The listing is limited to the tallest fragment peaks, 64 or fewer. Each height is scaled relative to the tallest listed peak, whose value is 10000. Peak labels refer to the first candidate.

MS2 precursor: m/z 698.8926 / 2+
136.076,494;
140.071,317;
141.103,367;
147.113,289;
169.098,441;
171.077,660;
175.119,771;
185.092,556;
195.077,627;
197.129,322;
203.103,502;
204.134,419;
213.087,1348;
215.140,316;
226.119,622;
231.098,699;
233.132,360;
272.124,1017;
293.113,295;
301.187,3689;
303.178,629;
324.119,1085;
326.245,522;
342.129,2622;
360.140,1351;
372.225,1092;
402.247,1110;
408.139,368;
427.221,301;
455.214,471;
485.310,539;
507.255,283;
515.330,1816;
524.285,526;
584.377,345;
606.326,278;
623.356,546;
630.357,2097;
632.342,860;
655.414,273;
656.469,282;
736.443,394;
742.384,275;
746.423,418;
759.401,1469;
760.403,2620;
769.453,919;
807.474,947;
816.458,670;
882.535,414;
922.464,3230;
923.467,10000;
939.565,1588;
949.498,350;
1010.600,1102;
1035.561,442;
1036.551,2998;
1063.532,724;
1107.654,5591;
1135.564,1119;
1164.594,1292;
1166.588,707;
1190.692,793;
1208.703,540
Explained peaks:
- 147.113: y1
- 171.077: b2-H2O
- 204.134: y2
- 226.119: int(PAG)
- 272.124: b3-H2O
- 301.187: y3
- 372.225: y4
- 485.310: y5
- 524.285: int(PAGLNA)
- 584.377: y6
- 655.414: y7
- 769.453: y8
- 882.535: y9
- 939.565: y10
- 1010.600: y11
- 1107.654: y12
- 1190.692: y13-H2O
- 1208.703: y13
Leading candidate: STTPAGLNAVLAPGK
How sure: very strong
Mods: none | Molecular formula: C61H105N17O20 | Monoisotopic mass: 1395.7722 Da | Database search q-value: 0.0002 | Organism: Trichoplusia ni | Neutral mass: 1395.771 Da

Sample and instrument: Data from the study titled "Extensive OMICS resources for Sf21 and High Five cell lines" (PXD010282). Species listed for the study: Spodoptera frugiperda and Trichoplusia ni. Recorded for this sample: strain: High Five; material: cells; extract: tryptic peptides, high pH reversed-phase prefractionated; method: MaxQuant Andromeda peak list, HCD FTMS. The peptides come from proteins digested with trypsin. These are deconvoluted peaks, so an ion of higher charge, the precursor included, can appear at its 1+ m/z.